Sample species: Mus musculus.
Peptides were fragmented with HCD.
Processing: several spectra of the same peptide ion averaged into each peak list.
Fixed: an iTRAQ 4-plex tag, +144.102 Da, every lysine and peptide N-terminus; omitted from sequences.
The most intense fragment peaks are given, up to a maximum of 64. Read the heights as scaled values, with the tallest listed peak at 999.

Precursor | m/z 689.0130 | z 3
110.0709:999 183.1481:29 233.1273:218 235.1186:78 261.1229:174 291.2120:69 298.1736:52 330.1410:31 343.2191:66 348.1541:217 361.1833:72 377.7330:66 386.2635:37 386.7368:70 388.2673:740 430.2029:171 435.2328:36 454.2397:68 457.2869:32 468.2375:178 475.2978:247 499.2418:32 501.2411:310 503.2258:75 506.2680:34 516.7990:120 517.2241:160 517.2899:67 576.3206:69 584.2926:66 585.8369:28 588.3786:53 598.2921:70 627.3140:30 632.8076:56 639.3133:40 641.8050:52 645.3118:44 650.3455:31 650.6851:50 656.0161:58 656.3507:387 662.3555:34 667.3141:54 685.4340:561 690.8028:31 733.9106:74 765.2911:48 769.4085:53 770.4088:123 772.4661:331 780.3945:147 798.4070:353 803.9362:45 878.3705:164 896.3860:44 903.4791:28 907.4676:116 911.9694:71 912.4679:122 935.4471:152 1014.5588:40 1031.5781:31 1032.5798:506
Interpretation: SES[Phospho]APSLHPYSPLSPK (0.98)
Explained intensity: 81%; Bonds covered: 10 of 15; Protein match: RelA-associated inhibitor (Ppp1r13l, Q5I1X5); Protein positions: 100-115; Taxon: Mus musculus
Peak assignments: 110.07 -> immonium H | 233.13 -> int(PY-CO) | 235.12 -> int(HP) | 261.12 -> int(PY) | 291.21 -> y1 | 298.17 -> int(PSL) | 330.14 -> int(PYS-H2O) | 343.22 -> y5++ | 348.15 -> int(PYS) | 361.18 -> b2 | 377.73 -> y6-H2O++ | 386.74 -> y6++ | 388.27 -> y2 | 430.20 -> b3-H3PO4 | 435.23 -> int(PSLH) | 457.29 -> y3-H2O | 468.24 -> b8-H3PO4++ | 475.30 -> y3 | 501.24 -> b4-H3PO4 | 516.80 -> y8++ | 517.22 -> b8++ | 576.32 -> y9-H2O++ | 588.38 -> y4 | 598.29 -> b5-H3PO4 | 641.81 -> b11-H3PO4++ | 656.35 -> precursor-H3PO4+++ | 685.43 -> y5 | 690.80 -> b11++ | 733.91 -> y12++ | 765.29 -> b6-H2O | 772.47 -> y6 | 798.41 -> b7-H3PO4 | 803.94 -> y14-H3PO4++ | 878.37 -> b7-H2O | 896.39 -> b7 | 1014.56 -> y8-H2O | 1032.58 -> y8